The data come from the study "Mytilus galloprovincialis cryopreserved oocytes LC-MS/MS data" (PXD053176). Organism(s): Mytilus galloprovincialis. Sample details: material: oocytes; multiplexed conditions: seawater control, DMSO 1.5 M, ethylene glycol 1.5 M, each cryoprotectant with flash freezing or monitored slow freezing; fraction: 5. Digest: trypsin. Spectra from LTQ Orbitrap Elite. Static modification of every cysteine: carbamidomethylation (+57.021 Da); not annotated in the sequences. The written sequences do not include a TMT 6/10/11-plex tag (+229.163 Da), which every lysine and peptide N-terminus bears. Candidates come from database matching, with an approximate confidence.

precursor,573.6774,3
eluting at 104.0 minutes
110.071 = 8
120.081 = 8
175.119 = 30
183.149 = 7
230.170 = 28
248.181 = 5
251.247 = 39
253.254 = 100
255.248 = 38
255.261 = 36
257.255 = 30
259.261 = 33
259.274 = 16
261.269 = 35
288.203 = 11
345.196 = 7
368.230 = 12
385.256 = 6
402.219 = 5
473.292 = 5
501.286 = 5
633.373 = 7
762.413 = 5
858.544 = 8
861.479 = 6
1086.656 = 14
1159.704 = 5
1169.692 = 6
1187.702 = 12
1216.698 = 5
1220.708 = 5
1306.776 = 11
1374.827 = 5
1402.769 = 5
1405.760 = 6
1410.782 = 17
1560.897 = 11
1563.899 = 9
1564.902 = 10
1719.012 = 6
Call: DGVKVETFPLR, 99%
Mods: only the fixed ones
Molecular formula: C73[13C]8H133N17[15N]2O21
Explained intensity: 31%
Organism: Mytilus galloprovincialis
Peak annotations: 120.081: imm(F), 175.119: y1, 230.170: intact tag, 288.203: y2, 345.196: b1, 368.230: y3-NH3, 385.256: y3, 402.219: b2, 473.292: a3, 501.286: b3, 633.373: y5, 762.413: y6, 858.544: b4, 861.479: y7, 1086.656: b6, 1159.704: a7, 1169.692: b7-H2O, 1187.702: b7, 1374.827: y10, 1719.012: parent